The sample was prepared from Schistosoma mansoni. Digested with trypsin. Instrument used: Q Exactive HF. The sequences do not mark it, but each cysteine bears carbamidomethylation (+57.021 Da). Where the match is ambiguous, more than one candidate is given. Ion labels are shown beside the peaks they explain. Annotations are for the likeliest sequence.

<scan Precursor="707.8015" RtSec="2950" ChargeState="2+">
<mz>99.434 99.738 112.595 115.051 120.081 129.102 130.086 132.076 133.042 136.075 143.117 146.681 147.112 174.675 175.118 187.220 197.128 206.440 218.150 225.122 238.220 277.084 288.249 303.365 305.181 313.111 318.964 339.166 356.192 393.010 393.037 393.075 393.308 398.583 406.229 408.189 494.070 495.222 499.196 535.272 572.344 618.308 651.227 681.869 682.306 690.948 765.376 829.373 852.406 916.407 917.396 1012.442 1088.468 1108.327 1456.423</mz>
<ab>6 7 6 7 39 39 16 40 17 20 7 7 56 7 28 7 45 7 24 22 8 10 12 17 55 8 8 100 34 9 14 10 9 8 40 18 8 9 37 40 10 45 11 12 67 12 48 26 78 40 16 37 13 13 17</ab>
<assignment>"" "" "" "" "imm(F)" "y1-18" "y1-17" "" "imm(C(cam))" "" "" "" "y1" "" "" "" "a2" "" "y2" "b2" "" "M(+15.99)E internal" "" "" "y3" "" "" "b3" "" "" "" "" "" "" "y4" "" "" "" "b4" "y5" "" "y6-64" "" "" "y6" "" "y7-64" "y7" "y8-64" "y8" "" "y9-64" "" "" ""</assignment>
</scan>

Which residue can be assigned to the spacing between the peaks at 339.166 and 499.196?
Subtraction gives 160.030, which matches the residue mass of cysteine (C) with carbamidomethylation (160.031).

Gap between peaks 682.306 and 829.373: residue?
Taking the difference yields 147.067, in agreement with phenylalanine (F), residue mass 147.068.

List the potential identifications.
(-17.03)-QLNCSFM(+15.99)ETSAK, probability 99%

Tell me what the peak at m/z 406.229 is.
m/z 406.229 is due to y4, that is, the last 4 residues (TSAK), charge 1+.

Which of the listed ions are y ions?
y1, y2, y3, y4, y5, y6, y7 and y8.

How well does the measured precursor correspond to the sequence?
With a calculated m/z of 707.8025, the error comes to -1.4 ppm.

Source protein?
small monomeric GTPase (G4VE67), residues 137 to 148.